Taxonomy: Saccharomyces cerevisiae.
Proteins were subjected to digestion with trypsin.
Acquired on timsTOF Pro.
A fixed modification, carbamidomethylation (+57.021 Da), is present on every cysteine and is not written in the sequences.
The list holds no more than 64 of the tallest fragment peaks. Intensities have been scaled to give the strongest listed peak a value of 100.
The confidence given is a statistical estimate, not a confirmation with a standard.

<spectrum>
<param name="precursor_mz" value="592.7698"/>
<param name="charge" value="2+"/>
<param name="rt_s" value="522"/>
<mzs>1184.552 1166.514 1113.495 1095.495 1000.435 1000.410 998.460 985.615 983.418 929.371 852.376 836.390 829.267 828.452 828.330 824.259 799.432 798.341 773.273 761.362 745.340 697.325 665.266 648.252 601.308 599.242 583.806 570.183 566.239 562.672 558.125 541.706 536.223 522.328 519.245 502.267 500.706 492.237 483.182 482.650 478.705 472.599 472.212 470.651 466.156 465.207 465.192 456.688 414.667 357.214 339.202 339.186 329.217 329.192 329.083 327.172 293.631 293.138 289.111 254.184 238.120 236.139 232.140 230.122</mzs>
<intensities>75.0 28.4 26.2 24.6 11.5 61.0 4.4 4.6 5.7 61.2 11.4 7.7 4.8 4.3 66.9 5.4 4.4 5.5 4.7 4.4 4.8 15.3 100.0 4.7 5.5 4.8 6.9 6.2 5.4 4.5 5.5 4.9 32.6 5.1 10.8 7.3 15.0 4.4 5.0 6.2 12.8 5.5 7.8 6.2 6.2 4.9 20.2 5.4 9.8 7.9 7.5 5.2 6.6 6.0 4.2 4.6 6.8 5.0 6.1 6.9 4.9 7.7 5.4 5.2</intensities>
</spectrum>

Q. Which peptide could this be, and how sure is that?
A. ALATYENCSR (prob. 99%)

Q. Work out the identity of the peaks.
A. y4 (536.223) | y5 +E (665.266) | y6 +Y (828.330) | y6(2+) (414.667) | y7 +T (929.371) | y7(2+) (465.192) | y8 +A (1000.410) | y8(2+) (500.706) | y9 +L (1113.495) | b4 (357.214) | y9-H2O (1095.495) | b4-H2O (339.202) | b5-H2O (502.267) | b7-H2O (745.340) | a4 (329.217)